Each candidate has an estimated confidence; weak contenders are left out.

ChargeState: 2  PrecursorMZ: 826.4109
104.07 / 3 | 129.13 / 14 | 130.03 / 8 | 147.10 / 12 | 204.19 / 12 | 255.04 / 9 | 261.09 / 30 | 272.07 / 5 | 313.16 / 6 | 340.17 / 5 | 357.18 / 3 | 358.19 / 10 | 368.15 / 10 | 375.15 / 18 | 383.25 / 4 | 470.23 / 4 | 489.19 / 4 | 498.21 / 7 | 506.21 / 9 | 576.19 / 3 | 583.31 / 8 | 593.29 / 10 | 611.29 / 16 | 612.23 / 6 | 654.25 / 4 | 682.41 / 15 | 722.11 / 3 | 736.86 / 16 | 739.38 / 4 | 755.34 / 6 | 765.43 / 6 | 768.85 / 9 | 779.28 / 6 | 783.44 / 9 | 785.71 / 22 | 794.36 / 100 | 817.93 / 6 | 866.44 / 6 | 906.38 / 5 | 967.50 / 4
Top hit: DRLLLATM[+15.9949]ESMNGGK
Match confidence: 99%
Modified residues: oxidation on M8
Chemical formula: C67H118N20O24S2
Cleavages seen: 12 of 14
Precursor neutral mass: 1650.807 Da
Residues the ladder does not order: M8-E9
Peaks accounted for:
104.07  imm. M
129.13  y(1)-H2O
147.10  y(1)
204.19  y(2)
255.04  b(2)-NH3
261.09  y(3)
272.07  b(2)
358.19  y(4)-NH3
368.15  b(3)-NH3
375.15  y(4)
470.23  a(4)
489.19  y(5)-NH3
498.21  b(4)
506.21  y(5)
576.19  y(6)-NH3
583.31  a(5)
593.29  y(6)
611.29  b(5)
612.23  b(5) 13C
682.41  b(6)
765.43  b(7)-H2O
768.85  y(14)^2
783.44  b(7)

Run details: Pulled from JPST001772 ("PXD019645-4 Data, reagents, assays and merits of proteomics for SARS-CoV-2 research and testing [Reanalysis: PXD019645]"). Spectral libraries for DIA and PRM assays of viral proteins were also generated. Cell lysates digested, fractionated, analysed by LC-MS/MS on an Orbitrap Fusion Lumos. Protease for the digest: trypsin. Data acquired on Orbitrap Fusion Lumos. Fragments were measured at unit resolution, so match them within 0.5 m/z.